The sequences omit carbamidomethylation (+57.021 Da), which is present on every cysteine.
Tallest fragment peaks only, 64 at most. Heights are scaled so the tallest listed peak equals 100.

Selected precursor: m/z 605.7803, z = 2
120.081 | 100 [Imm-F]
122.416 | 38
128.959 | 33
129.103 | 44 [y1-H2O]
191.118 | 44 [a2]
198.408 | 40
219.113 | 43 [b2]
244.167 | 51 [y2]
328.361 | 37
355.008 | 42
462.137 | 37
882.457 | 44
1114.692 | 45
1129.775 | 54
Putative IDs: {"FAM[Oxidation]ENRDSPK": 0.60}
Neutral mass: 1209.546 Da

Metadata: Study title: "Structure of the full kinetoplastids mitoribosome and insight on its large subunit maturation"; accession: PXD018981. Species listed for the study: Leishmania tarentolae and Trypanosoma cruzi cruzi. Digestion enzyme: trypsin. For these measurements the instrument was Q Exactive.